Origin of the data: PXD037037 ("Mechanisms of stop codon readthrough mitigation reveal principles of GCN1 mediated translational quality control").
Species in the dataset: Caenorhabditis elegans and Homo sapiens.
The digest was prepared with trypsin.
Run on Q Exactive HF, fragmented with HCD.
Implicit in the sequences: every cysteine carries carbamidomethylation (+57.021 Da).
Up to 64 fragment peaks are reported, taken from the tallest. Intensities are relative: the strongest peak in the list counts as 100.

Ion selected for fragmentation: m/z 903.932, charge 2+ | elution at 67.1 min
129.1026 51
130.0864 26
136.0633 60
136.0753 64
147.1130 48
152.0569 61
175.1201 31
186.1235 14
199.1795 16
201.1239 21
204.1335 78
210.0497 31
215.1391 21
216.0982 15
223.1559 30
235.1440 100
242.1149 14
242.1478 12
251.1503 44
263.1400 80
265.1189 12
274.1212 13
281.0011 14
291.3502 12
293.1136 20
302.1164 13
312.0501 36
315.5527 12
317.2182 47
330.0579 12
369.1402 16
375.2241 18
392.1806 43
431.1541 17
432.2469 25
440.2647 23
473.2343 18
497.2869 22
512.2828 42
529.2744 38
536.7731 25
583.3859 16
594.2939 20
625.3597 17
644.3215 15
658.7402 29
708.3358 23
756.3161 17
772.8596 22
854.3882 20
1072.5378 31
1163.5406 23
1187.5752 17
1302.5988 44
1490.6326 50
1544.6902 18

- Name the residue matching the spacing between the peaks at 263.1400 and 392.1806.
  For a gap of 129.0406, the match is glutamate (E), with residue mass 129.0426.

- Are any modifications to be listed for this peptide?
  No, none to report.

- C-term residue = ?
  Lysine, i.e. K.

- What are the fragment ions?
  y1+ = 147.1130, y2+ = 204.1335, y3+ = 317.2182, y4+ = 432.2469, y6+ = 644.3215, y10+ = 1072.5378, y10++ = 536.7731, y11+ = 1187.5752, y11++ = 594.2939, y12+ = 1302.5988, y13++ = 708.3358, y14+ = 1544.6902, y14++ = 772.8596, y15++ = 854.3882, b2+ = 263.1400, b3+ = 392.1806, b10+ = 1163.5406, b13+ = 1490.6326, y1-H2O+ = 129.1026, y1-NH3+ = 130.0864, y2-H2O+ = 186.1235, a2+ = 235.1440, int(YE-CO) = 265.1189, int(YE) = 293.1136, Imm-Y = 136.0753

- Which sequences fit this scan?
  VYEIDDGTRNPDDLGK 99%

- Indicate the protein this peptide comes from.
  SCAVenger receptor (CD36 family) related (scav-2, G5EBM7, Caenorhabditis elegans), residues 248 to 263.

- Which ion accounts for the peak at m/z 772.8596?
  The signal at m/z 772.8596 corresponds to y14++, namely the last 14 residues (EIDDGTRNPDDLGK), charge 2+.

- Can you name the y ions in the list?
  y1, y2, y3, y4, y6, y10, y11, y12, y13, y14 and y15.

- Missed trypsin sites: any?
  1 skipped, after R9.